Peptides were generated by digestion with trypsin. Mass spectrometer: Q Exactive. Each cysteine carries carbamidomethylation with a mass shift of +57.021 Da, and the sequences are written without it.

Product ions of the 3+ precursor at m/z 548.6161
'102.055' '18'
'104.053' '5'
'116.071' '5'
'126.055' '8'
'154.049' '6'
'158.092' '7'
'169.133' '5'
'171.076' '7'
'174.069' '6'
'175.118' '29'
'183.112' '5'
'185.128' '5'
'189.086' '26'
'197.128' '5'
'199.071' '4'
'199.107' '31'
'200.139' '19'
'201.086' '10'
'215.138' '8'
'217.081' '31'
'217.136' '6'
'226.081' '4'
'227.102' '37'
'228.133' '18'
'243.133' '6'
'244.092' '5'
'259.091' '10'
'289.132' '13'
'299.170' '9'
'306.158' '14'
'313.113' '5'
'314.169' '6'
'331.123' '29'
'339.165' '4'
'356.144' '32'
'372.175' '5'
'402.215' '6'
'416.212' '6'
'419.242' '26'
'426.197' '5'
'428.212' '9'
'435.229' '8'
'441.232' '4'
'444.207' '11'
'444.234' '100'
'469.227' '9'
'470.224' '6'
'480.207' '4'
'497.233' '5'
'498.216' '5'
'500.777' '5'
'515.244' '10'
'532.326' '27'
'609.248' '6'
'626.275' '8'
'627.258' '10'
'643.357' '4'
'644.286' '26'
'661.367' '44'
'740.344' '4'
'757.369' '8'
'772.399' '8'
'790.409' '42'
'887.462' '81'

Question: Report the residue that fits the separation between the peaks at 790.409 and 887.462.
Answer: Gap 97.053: proline (P), residue mass 97.053.

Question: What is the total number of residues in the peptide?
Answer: It has 14 residues.

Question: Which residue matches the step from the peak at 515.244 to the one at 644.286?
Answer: The difference is 129.042, which corresponds to glutamate (E), residue mass 129.043.

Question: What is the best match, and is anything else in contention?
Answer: SENLAEIPEEILMR (very strong, 99%)

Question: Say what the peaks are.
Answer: [(102.055, "imm(E)"), (104.053, "imm(M)"), (158.092, "y1-NH3"), (175.118, "y1"), (185.128, "int LA"), (189.086, "a2"), (199.071, "b2-H2O"), (199.107, "int PE-CO"), (200.139, "int NL-CO"), (201.086, "int AE"), (215.138, "int EI-CO"), (217.081, "b2"), (226.081, "int EN-H2O"), (227.102, "int PE"), (228.133, "int NL"), (243.133, "int EI"), (244.092, "int EN"), (259.091, "int EE"), (289.132, "y2-NH3"), (299.170, "int NLA"), (306.158, "y2"), (313.113, "b3-H2O"), (314.169, "int LAE"), (331.123, "b3"), (356.144, "int PEE"), (372.175, "int EEI"), (402.215, "y3-NH3"), (416.212, "a4"), (419.242, "y3"), (426.197, "b4-H2O"), (428.212, "int ENLA"), (435.229, "y7-H2O^2"), (444.207, "b4"), (444.234, "y7^2"), (469.227, "int EIPE"), (497.233, "b5-H2O"), (498.216, "b5-NH3"), (500.777, "y8^2"), (515.244, "b5"), (532.326, "y4"), (626.275, "b6-H2O"), (627.258, "b6-NH3"), (643.357, "y5-H2O"), (644.286, "b6"), (661.367, "y5"), (740.344, "b7-NH3"), (757.369, "b7"), (772.399, "y6-H2O"), (790.409, "y6"), (887.462, "y7")]

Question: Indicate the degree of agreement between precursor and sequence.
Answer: Expected m/z 548.6152; deviation +1.7 ppm.

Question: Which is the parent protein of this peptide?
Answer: BMA-UNC-87, isoform b (Bma-unc-87, A0A5S6PJF5), residues 78 to 91.

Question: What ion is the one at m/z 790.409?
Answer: The ion at m/z 790.409 is y6, corresponding to the last 6 residues (EEILMR), charge 1+.

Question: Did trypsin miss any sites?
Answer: No.